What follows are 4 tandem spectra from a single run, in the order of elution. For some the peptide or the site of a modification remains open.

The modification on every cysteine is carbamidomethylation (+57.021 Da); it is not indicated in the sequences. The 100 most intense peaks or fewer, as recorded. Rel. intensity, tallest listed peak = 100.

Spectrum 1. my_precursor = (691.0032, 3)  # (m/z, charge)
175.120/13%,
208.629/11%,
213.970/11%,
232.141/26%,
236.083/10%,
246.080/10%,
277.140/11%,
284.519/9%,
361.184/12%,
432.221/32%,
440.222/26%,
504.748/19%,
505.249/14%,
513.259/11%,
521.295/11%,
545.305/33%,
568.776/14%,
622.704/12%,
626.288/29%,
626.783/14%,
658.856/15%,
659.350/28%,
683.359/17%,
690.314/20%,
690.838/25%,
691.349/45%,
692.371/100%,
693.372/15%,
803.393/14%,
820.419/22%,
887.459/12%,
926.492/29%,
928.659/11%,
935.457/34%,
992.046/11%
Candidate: HRNLTQEEQDQFLAEGR (secure, 99%)
Assigned peaks: 175.120 y1, 232.141 y2, 361.184 y3, 432.221 y4, 545.305 y5, 935.457 y8, 521.295 b4, 440.222 b7++, 504.748 b8++, 568.776 b9++, 626.288 b10++, 277.140 b2-NH3, 505.249 b8++ isotope

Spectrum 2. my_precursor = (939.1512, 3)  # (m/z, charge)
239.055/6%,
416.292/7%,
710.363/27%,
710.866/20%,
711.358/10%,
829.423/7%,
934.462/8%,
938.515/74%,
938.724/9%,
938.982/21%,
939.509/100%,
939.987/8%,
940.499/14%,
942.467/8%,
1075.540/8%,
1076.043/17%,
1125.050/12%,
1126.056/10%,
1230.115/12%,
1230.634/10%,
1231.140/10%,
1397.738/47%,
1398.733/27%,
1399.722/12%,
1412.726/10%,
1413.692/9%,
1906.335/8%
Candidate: LAGDPIVYEQVAFPFAKDDAHDKIR (uncertain, 60%)
Assigned peaks: 416.292 y3, 1412.726 y12, 1075.540 y18++, 1125.050 y19++, 1230.115 y21++, 829.423 b8, 1076.043 y18++ isotope

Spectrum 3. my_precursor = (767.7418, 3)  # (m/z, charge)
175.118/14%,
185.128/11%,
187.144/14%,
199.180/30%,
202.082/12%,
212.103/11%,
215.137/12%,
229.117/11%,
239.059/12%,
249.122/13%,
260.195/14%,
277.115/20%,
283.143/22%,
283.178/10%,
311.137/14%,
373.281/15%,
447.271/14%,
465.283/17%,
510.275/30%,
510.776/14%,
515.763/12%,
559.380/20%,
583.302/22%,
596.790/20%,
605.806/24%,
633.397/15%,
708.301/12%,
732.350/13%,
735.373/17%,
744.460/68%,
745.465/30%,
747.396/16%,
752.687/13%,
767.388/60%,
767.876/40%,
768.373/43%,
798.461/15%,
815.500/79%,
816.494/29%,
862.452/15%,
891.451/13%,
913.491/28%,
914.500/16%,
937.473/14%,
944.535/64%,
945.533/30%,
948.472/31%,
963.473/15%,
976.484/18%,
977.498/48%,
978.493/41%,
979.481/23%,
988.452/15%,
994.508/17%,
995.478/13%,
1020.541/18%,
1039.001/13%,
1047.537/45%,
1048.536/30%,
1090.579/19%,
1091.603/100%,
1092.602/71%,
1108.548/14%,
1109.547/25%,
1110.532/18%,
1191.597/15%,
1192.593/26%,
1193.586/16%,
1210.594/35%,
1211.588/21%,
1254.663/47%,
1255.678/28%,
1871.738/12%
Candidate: KKEVDFSNVYFEAGQSLLVK (probable, 90%)
Assigned peaks: 559.380 y5, 744.460 y7, 815.500 y8, 944.535 y9, 1091.603 y10, 1254.663 y11, 747.396 b6, 948.472 b8, 1047.537 b9, 1210.594 b10, 605.806 b10++, 798.461 y8-NH3, 583.302 b5-NH3, 515.763 b9-NH3++, 1192.593 b10-H2O, 596.790 b10-H2O++, 963.473 b17-NH3++, 202.082 int SN, 229.117 int EV, 249.122 int FE-CO, 277.115 int FE, 283.143 int YF-CO, 311.137 int YF, 745.465 y7 isotope, 945.533 y9 isotope, 1048.536 b9 isotope, 1092.602 y10 isotope, 1211.588 b10 isotope
Another precursor seems to contribute: IITHPNFNGNTLDNDIM(+15.99)LIK [z=3] - 260.195 y2, 373.281 y3, 465.283 b4, 633.397 y5, 977.498 y8, 994.508 b9, 1090.579 y9, 1108.548 b10

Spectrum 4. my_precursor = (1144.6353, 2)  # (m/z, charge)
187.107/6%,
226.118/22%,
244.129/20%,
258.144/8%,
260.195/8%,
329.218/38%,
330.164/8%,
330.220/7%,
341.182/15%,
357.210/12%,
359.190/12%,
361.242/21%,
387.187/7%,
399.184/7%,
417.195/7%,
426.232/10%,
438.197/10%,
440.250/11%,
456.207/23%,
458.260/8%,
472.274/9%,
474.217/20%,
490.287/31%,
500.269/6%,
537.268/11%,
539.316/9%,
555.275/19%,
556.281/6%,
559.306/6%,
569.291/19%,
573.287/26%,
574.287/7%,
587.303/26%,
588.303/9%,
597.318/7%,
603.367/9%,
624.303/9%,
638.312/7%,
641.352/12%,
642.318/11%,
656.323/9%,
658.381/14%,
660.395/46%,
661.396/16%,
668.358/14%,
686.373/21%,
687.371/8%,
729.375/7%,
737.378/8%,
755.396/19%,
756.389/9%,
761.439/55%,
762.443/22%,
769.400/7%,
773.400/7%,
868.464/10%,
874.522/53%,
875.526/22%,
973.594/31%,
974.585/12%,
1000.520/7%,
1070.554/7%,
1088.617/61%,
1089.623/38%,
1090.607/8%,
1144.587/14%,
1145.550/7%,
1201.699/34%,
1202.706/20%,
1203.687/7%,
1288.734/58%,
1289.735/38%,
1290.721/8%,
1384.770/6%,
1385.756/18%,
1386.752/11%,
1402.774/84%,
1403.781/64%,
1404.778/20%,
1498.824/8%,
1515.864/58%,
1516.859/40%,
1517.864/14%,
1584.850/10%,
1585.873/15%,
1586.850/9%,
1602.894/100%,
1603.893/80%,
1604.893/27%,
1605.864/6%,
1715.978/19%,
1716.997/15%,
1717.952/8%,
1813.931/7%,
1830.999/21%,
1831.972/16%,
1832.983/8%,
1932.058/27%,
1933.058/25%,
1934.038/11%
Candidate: VSGITDLSLNSIDVLTGIETLK (secure, 99%)
Assigned peaks: 260.195 y2, 361.242 y3, 490.287 y4, 603.367 y5, 660.395 y6, 761.439 y7, 874.522 y8, 973.594 y9, 1088.617 y10, 1201.699 y11, 1288.734 y12, 1402.774 y13, 1515.864 y14, 1602.894 y15, 1715.978 y16, 1830.999 y17, 1932.058 y18, 187.107 b2, 244.129 b3, 357.210 b4, 458.260 b5, 573.287 b6, 686.373 b7, 773.400 b8, 1000.520 b10, 472.274 y4-H2O, 1384.770 y13-H2O, 1385.756 y13-NH3, 1498.824 y14-NH3, 1585.873 y15-NH3, 226.118 b3-H2O, 440.250 b5-H2O, 555.275 b6-H2O, 668.358 b7-H2O, 755.396 b8-H2O, 329.218 a4, 258.144 int SGI, 330.164 int ITD, 359.190 int SGIT, 387.187 int GITD, 417.195 int TDLS, 330.220 a4 isotope, 556.281 b6-H2O isotope, 574.287 b6 isotope, 661.396 y6 isotope, 687.371 b7 isotope, 762.443 y7 isotope, 875.526 y8 isotope, 1089.623 y10 isotope, 1202.706 y11 isotope, 1289.735 y12 isotope, 1386.752 y13-NH3 isotope, 1403.781 y13 isotope, 1404.778 y13 2nd isotope, 1516.859 y14 isotope, 1517.864 y14 2nd isotope, 1603.893 y15 isotope, 1604.893 y15 2nd isotope, 1933.058 y18 isotope

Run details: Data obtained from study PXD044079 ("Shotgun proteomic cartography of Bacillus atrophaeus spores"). Sample source (organism): Bacillus atrophaeus ATCC 9372. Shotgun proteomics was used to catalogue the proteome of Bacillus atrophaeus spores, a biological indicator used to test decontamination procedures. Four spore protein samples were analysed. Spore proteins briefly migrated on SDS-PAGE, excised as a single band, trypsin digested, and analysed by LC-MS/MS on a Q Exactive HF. Sample details: strain: ATCC 9372; material: spores; extract: SDS-PAGE single band, trypsin digest. The proteins had been digested by trypsin. The experiment used Q Exactive HF as its mass spectrometer.